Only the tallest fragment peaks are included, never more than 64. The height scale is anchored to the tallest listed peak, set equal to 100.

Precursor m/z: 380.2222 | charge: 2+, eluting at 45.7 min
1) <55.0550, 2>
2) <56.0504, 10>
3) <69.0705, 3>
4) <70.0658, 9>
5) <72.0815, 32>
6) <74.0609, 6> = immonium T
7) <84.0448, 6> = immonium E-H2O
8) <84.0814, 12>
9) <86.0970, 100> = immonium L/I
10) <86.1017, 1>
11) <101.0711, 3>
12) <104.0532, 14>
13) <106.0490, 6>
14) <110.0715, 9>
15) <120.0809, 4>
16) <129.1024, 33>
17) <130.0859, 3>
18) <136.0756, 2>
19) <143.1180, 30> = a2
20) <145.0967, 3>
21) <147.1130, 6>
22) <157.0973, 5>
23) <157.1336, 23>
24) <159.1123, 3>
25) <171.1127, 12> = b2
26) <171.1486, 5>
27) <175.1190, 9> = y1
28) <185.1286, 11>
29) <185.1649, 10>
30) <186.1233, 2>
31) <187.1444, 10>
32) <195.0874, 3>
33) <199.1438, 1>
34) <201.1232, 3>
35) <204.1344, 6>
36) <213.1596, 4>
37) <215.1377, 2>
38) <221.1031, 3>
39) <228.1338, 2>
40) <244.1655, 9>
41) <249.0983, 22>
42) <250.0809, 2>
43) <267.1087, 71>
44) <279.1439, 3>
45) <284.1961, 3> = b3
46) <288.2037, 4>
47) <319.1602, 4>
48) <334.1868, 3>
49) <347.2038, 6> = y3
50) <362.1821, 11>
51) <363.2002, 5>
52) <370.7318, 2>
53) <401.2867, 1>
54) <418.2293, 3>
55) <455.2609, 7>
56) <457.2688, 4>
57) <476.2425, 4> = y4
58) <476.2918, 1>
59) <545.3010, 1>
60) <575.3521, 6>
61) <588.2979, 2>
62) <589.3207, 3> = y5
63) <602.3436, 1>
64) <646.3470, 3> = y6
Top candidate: IGLETAR, probability 99%
Mods: none
Molecular formula: C32H58N10O11
Theoretical neutral mass: 758.4287 Da
Explained intensity: 31%
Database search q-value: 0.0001
Protein match: Carbamoyl phosphate synthase large chain (carB, P63737)
Position in protein: 139-145
Organism: Escherichia coli
Precursor neutral mass: 758.430 Da
Residues the ladder does not order: T5-A6

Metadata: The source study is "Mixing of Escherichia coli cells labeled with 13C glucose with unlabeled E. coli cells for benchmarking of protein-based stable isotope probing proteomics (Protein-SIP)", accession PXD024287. organism=Escherichia coli. Cleavage enzyme: trypsin. Acquisition details: instrument Q Exactive Plus, fragmentation HCD.